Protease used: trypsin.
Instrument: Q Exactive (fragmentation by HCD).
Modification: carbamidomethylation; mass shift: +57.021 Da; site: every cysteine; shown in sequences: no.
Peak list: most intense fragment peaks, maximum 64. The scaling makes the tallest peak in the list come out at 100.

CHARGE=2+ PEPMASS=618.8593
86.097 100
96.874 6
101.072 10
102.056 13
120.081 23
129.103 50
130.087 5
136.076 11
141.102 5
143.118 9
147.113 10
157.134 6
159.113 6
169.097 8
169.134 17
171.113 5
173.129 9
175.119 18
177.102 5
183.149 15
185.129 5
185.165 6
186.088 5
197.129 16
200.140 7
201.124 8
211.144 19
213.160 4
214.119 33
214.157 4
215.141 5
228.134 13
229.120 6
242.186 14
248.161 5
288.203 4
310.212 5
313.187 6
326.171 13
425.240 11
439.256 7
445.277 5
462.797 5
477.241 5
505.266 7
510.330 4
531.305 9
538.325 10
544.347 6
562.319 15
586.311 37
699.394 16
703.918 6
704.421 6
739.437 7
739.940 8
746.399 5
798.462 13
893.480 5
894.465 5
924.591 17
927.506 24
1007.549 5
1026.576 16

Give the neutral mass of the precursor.
The neutral mass is 1235.704 Da, from (m/z − 1.00728) × 2.

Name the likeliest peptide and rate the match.
LPVEVLPGAWR
Confidence: 99%

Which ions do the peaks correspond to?
L/I immonium	86.097
E immonium	102.056
y(1)	175.119
a(2)	183.149
b(2)	211.144
b(3)	310.212
PVE internal	326.171
PVEV internal	425.240
b(4)	439.256
a(5)	510.330
b(5)	538.325
y(10)++	562.319
y(5)	586.311
y(6)	699.394
y(7)	798.462
y(8)	927.506
y(9)	1026.576

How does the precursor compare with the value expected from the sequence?
Against the calculated m/z of 618.8586, the error is +1.1 ppm.

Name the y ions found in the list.
y1, y5, y6, y7, y8, y9 and y10.

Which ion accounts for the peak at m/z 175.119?
The peak at m/z 175.119 is the ion y(1), which here means the last residue (R), charge 1+.

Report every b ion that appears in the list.
b2, b3, b4 and b5.